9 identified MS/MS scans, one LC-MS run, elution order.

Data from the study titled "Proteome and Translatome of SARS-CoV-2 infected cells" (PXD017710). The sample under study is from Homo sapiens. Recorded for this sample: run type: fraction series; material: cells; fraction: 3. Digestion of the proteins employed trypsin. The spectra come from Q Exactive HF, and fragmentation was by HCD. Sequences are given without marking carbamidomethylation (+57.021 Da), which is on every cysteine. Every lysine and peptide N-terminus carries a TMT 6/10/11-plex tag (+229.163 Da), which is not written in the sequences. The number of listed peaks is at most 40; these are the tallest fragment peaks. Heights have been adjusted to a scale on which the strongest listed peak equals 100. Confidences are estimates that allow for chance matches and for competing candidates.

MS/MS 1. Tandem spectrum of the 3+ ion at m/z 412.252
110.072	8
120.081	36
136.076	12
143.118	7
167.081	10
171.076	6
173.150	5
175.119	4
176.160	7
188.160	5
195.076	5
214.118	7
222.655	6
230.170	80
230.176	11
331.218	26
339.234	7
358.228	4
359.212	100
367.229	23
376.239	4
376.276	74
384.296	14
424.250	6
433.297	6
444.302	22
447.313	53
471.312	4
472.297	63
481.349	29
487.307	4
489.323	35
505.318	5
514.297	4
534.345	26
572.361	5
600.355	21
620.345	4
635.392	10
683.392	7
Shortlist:
* EIQTSAK | very high, 99%
Fragment matches:
230.170,tag ion
331.218,a1
359.212,b1
376.276,y1
444.302,a2
447.313,y2
472.297,b2
534.345,y3
572.361,a3
600.355,b3
635.392,y4
683.392,b4-H2O

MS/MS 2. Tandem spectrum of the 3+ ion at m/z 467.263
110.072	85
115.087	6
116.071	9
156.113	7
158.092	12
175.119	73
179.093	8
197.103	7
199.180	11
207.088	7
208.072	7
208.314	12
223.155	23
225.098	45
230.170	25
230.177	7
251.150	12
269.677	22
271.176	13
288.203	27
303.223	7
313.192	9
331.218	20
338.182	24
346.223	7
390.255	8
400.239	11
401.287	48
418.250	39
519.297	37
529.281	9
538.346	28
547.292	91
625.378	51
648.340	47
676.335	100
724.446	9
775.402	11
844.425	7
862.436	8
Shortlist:
* TSEEVSHILR | very high, 99%
Fragment matches:
110.072,immonium H
158.092,y1-NH3
175.119,y1
197.103,internal-SH-CO
207.088,internal-SH-H2O
223.155,internal-HI-CO
225.098,internal-SH
230.170,tag ion
251.150,internal-HI
269.677,y4++
271.176,y2-NH3
288.203,y2
303.223,a1
313.192,y5++
331.218,b1
338.182,internal-SHI
390.255,a2
400.239,b2-H2O
401.287,y3
418.250,b2
519.297,a3
529.281,b3-H2O
538.346,y4
547.292,b3
625.378,y5
648.340,a4
676.335,b4
724.446,y6
775.402,b5
844.425,b6-H2O
862.436,b6

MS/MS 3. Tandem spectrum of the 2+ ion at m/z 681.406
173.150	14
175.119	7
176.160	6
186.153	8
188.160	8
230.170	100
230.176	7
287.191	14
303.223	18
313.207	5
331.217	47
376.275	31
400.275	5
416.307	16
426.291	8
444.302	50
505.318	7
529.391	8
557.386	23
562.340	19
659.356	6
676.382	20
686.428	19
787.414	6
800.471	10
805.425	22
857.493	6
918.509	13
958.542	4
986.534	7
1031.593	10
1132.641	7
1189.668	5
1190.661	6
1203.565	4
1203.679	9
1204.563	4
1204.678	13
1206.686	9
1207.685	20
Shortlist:
* TLIENGEK | very high, 99%
Fragment matches:
230.170,tag ion
303.223,a1
331.217,b1
376.275,y1
416.307,a2
426.291,b2-H2O
444.302,b2
505.318,y2
529.391,a3
557.386,b3
562.340,y3
659.356,y4-NH3
676.382,y4
686.428,b4
787.414,y5-H2O
800.471,b5
805.425,y5
857.493,b6
918.509,y6
958.542,a7
986.534,b7
1031.593,y7

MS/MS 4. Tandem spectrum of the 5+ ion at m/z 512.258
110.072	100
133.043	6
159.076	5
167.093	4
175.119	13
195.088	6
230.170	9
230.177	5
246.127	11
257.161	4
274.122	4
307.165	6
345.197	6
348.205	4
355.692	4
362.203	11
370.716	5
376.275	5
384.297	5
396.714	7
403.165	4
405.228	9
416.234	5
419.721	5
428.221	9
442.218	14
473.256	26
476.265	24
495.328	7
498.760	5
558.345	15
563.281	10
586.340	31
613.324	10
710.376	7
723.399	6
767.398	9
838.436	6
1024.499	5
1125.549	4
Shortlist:
* DAGLHCLELGHTGEAGPHAMVR | very high, 99%
Fragment matches:
110.072,immonium H
133.043,immonium C(cam)
159.076,internal-TG
167.093,internal-GH-CO
175.119,y1
195.088,internal-GH
230.170,tag ion
246.127,internal-CL-CO
257.161,y2-NH3
274.122,internal-CL
307.165,y5++
345.197,b1
355.692,y6++
362.203,b5++
403.165,internal-CLE
405.228,y3
416.234,b2
419.721,y8++
442.218,b6++
473.256,b3
476.265,y4
498.760,b7++
558.345,a4
563.281,b8++
586.340,b4
613.324,y5
710.376,y6
723.399,b5
767.398,y7
838.436,y8
1024.499,y10
1125.549,b8

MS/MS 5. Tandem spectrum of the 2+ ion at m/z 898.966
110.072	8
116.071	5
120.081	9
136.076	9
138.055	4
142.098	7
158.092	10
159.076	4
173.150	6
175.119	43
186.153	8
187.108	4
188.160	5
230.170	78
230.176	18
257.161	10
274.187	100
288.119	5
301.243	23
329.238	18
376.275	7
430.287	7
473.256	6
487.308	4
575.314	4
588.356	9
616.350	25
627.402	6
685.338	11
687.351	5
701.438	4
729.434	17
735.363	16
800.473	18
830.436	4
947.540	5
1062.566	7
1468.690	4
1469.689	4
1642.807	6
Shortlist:
* VTGELAFDTSSADVR | very high, 99%
Fragment matches:
120.081,immonium F
158.092,y1-NH3
159.076,internal-TG
175.119,y1
230.170,tag ion
257.161,y2-NH3
274.187,y2
288.119,internal-TGE
301.243,a1
329.238,b1
430.287,b2
487.308,b3
588.356,a4
616.350,b4
701.438,a5
729.434,b5
735.363,y7
800.473,b6
947.540,b7
1062.566,b8
1468.690,y14
1469.689,y14 iso1

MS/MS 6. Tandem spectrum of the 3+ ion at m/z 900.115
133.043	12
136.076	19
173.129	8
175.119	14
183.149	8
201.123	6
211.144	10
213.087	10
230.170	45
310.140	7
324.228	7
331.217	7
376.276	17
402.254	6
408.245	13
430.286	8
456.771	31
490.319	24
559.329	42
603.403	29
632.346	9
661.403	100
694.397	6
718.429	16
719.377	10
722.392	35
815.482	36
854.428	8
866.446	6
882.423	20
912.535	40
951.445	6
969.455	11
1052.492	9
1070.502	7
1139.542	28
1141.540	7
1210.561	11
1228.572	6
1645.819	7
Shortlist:
* SLEYCSTASIDSENPPDLNK | very high, 99%
Fragment matches:
133.043,immonium C(cam)
136.076,immonium Y
173.129,internal-SI-CO
201.123,internal-SI
213.087,internal-PD
230.170,tag ion
310.140,internal-PPD
376.276,y1
408.245,y5++
430.286,b2
456.771,y6++
490.319,y2
559.329,b3
603.403,y3
694.397,a4
718.429,y4
722.392,b4
815.482,y5
854.428,a5
882.423,b5
912.535,y6
951.445,b6-H2O
969.455,b6
1052.492,b7-H2O
1070.502,b7
1141.540,b8
1210.561,b9-H2O
1228.572,b9

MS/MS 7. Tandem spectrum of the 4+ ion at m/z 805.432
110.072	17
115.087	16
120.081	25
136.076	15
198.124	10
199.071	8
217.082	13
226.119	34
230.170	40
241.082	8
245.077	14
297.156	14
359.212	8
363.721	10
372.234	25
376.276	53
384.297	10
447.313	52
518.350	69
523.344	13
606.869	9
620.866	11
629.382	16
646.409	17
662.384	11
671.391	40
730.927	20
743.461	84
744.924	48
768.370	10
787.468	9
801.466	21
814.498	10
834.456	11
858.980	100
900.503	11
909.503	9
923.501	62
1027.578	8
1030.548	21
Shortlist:
* EYVRPGLPVTFIDEVDSEEAPQAAK | very high, 99%
Fragment matches:
120.081,immonium F
136.076,immonium Y
198.124,internal-PQ-CO
199.071,internal-SE-H2O
217.082,internal-SE
226.119,internal-PQ
230.170,tag ion
245.077,internal-DE
297.156,internal-APQ
359.212,b1
363.721,y5-NH3++
372.234,y5++
376.276,y1
447.313,y2
518.350,y3
620.866,b9++
629.382,y4-NH3
646.409,y4
662.384,b10-H2O++
671.391,b10++
743.461,y5
744.924,b11++
801.466,b12++
814.498,y6
858.980,b13++
923.501,b14++
1027.578,b7-NH3
1030.548,b16++

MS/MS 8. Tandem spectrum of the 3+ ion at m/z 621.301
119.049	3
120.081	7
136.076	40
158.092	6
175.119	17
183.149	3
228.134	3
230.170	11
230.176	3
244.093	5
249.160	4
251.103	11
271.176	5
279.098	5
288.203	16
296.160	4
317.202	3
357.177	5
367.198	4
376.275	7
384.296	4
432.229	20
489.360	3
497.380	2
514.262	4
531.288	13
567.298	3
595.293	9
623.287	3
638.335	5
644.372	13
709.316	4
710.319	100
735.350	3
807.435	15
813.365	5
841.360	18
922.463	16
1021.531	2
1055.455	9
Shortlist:
* SDYDMVDYLNELR | very high, 99%
Fragment matches:
136.076,immonium Y
158.092,y1-NH3
175.119,y1
228.134,internal-LN
230.170,tag ion
244.093,internal-NE
251.103,internal-DY-CO
271.176,y2-NH3
279.098,internal-DY
288.203,y2
317.202,b1
357.177,internal-LNE
432.229,b2
514.262,y4-NH3
531.288,y4
567.298,a3
595.293,b3
644.372,y5
710.319,b4
807.435,y6
813.365,a5
841.360,b5
922.463,y7
1021.531,y8
1055.455,b7

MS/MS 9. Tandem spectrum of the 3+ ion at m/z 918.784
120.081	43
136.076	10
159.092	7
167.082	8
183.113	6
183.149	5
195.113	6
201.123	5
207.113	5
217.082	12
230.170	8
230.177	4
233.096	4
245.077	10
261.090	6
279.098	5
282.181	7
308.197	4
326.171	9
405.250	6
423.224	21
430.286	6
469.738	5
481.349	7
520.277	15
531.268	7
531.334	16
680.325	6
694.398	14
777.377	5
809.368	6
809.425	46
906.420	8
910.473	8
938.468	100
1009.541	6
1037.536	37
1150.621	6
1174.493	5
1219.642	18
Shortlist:
* SLTYDEVISFVPPPLDQEEMES | high, 90%
Fragment matches:
120.081,immonium F
136.076,immonium Y
183.113,internal-IS-H2O
195.113,internal-PP
201.123,internal-IS
217.082,y2-H2O
230.170,tag ion
233.096,internal-EM-CO
245.077,internal-DE
261.090,internal-EM
279.098,internal-YD
308.197,internal-PPL
326.171,internal-PLD
405.250,internal-PPPL
423.224,internal-PPLD
430.286,b2
520.277,internal-PPPLD
531.334,b3
680.325,internal-PPLDQE
694.398,b4
809.425,b5
910.473,a6
938.468,b6
1009.541,a7
1037.536,b7
1150.621,b8
1174.493,y10
1219.642,b9-H2O